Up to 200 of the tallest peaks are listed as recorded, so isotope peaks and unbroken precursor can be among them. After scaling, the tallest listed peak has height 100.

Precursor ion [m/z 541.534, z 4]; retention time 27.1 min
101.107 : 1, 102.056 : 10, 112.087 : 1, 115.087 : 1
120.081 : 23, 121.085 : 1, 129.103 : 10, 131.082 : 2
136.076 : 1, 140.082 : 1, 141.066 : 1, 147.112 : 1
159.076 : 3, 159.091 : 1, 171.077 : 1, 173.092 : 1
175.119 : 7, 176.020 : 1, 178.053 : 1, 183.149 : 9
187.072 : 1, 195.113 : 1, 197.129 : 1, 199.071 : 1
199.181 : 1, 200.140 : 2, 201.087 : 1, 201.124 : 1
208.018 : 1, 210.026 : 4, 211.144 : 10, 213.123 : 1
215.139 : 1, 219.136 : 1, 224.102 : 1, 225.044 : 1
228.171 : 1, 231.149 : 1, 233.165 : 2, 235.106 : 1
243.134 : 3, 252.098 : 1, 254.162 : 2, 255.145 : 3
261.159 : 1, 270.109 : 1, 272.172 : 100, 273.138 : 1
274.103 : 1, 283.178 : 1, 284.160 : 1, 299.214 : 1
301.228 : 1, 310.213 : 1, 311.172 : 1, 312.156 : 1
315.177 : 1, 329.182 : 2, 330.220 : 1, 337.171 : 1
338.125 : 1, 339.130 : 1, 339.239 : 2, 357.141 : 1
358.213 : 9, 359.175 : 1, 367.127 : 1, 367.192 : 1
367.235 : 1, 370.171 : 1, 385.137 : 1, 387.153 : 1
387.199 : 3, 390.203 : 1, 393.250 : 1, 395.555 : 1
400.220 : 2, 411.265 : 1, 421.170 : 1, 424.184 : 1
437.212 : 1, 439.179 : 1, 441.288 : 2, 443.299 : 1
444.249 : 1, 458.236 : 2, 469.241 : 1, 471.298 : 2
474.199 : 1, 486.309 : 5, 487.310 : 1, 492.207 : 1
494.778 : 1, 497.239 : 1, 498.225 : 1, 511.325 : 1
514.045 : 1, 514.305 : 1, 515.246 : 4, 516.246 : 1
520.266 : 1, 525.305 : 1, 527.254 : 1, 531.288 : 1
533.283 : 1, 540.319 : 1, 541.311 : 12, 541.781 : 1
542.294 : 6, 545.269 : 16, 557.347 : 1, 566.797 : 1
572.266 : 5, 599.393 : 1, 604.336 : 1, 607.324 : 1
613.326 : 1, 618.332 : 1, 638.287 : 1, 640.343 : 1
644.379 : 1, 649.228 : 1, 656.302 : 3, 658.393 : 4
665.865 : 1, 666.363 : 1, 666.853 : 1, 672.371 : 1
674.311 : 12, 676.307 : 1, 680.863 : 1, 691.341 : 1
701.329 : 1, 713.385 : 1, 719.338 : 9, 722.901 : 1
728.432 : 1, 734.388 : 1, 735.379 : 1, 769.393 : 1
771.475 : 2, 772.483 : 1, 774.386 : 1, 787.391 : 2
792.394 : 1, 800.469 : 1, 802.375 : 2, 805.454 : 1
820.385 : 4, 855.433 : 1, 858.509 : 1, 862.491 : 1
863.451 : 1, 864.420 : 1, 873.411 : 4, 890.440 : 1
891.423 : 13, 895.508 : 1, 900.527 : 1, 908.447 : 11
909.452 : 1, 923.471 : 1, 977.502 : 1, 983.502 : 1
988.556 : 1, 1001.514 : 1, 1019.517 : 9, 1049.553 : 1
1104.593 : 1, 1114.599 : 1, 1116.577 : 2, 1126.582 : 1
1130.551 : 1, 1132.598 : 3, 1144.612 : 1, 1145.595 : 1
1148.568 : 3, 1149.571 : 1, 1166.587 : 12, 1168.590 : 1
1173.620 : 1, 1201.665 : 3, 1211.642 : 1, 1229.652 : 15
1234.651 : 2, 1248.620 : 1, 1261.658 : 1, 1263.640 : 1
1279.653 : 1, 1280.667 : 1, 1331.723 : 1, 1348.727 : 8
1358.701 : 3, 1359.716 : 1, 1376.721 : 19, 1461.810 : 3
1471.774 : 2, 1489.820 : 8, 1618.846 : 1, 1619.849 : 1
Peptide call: KAEADGFTAKPLFLESADPR
Probability: 0.99
Modifications: none
Calculated mass: 2162.1008 Da
Explained intensity: 74%
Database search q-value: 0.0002
Observed mass: 2162.107 Da
Assignments: 175.119 [y1 +R]; 272.172 [y2 +P]; 387.199 [y3 +D]; 458.236 [y4 +A]; 545.269 [y5 +S]; 273.138 [y5^2]; 674.311 [y6 +E]; 787.391 [y7 +L]; 672.371 [y12^2]; 722.901 [y13^2 +T]; 531.288 [y14^3 +F]; 200.140 [b2 +KA]; 329.182 [b3 +E]; 400.220 [b4 +A]; 515.246 [b5 +D]; 572.266 [b6 +G]; 719.338 [b7 +F]; 820.385 [b8 +T]; 891.423 [b9 +A]; 1019.517 [b10 +K]; 1116.577 [b11 +P]; 1229.652 [b12 +L]; 1376.721 [b13 +F]; 1489.820 [b14 +L]; 1618.846 [b15 +E]; 254.162 [y2-H2O]; 255.145 [y2-NH3]; 370.171 [y3-NH3]; 527.254 [y5-H2O]; 656.302 [y6-H2O]; 769.393 [y7-H2O]; 1126.582 [y10-H2O]; 311.172 [b3-H2O]; 312.156 [b3-NH3]; 497.239 [b5-H2O]; 498.225 [b5-NH3]; 701.329 [b7-H2O]; 802.375 [b8-H2O]; 873.411 [b9-H2O]; 437.212 [b9-H2O^2]; 1001.514 [b10-H2O]; 1211.642 [b12-H2O]; 1358.701 [b13-H2O]; 101.107 [a1]; 691.341 [a7]; 792.394 [a8]; 1201.665 [a12]; 1348.727 [a13]; 1461.810 [a14]; 131.082 [int(SA-CO)]; 141.066 [int(SA-H2O)]; 159.076 [int(SA)]; 173.092 [int(TA)]; 183.149 [int(PL-CO)]; 187.072 [int(AD)]; 201.087 [int(AE)]; 211.144 [int(PL)]; 215.139 [int(LE-CO)]; 233.165 [int(LF-CO)]; 243.134 [int(LE)]; 261.159 [int(LF)]; 274.103 [int(SAD)]; 339.239 [int(KPL)]; 358.213 [int(PLF)]; 387.153 [int(AEAD)]; 390.203 [int(FLE)]; 421.170 [int(DGFT)]; 471.298 [int(PLFL)]; 486.309 [int(KPLF)]; 102.056 [immonium E]; 112.087 [immonium R-NH3]; 120.081 [immonium F]; 121.085 [immonium F 13C]; 487.310 [int(KPLF) 13C]; 516.246 [b5 13C]; 1359.716 [b13-H2O 13C]; 1619.849 [b15 13C]

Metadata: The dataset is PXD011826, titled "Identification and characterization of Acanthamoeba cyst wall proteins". Sample: Acanthamoeba castellanii str. Neff. Proteomic identification of cyst wall proteins of Acanthamoeba castellanii from purified mature cyst walls. Biological replicates were digested in solution or in gel with trypsin or chymotrypsin and analysed by LC-MS/MS to identify lectin families. Conditions of this sample: strain: Neff; material: purified mature cyst walls. Proteins were subjected to digestion with trypsin.